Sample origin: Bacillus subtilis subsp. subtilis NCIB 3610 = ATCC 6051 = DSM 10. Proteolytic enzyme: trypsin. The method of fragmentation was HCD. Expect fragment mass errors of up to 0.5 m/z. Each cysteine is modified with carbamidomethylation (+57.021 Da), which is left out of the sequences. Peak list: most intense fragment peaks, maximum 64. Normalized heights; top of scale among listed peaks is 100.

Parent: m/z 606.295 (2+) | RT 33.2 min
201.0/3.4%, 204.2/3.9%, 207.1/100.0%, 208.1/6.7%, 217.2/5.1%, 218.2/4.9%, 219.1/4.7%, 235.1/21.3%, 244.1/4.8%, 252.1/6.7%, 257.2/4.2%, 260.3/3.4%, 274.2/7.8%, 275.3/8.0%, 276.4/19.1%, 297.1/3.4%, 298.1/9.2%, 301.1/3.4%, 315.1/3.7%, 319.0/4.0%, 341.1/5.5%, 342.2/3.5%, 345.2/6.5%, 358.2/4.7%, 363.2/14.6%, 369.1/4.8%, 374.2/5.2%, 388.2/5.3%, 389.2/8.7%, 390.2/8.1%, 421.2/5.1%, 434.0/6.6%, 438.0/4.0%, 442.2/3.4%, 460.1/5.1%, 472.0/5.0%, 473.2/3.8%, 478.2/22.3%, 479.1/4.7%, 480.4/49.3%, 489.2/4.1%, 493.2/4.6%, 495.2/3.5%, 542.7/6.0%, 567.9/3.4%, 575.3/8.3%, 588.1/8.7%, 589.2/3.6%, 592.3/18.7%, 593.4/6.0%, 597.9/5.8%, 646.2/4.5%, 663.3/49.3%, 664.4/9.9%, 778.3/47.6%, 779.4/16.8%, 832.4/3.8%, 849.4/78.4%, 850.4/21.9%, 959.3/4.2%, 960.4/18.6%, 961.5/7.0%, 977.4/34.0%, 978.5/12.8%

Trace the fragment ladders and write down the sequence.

In neutral form, the 2+ precursor at m/z 606.295 has a mass of 1210.575 Da.

y series read C-terminus first; origin at water plus a proton (19.018):
y2 274.2: +255.2 = a gap that fits R + V (order open)
y3 421.2: +147.0 = F
y4 478.2: +57.0 = G
y5 592.3: +114.1 = N
y6 663.3: +71.0 = A
y7 778.3: +115.0 = D
y8 849.4: +71.1 = A
y9 977.4: +128.0 = K/Q
Last y ion to MH+: 234.2 = a gap that fits A + Y, or F + S, or H + P, or M(+15.99) + S (order open)

Starting from a proton (1.007), the b series reads from the N-terminus:
b2 235.1: +234.1 = a gap that fits A + Y, or F + S, or H + P, or M(+15.99) + S (order open)
b3 363.2: +128.1 = K/Q

Partial sequence: <gap 234.1>(K/Q)ADANGF<gap 255.2>.

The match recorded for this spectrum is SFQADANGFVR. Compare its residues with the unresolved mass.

234.1 = SF (calculated 234.100)
255.2 = VR (calculated 255.170)
Whole peptide: calculated 1210.573 Da, measured 1210.575.

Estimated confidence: confident, 99%
Fragment annotation: 274.2 = y2, 421.2 = y3, 478.2 = y4, 592.3 = y5, 663.3 = y6, 778.3 = y7, 849.4 = y8, 977.4 = y9, 489.2 = y9(2+), 235.1 = b2, 363.2 = b3, 257.2 = y2-17, 575.3 = y5-17, 832.4 = y8-17, 960.4 = y9-17, 480.4 = y9-18(2+), 217.2 = b2-18, 345.2 = b3-18, 207.1 = a2, 479.1 = y4 13C, 593.4 = y5 13C, 664.4 = y6 13C, 779.4 = y7 13C, 850.4 = y8 13C, 961.5 = y9-17 13C, 978.5 = y9 13C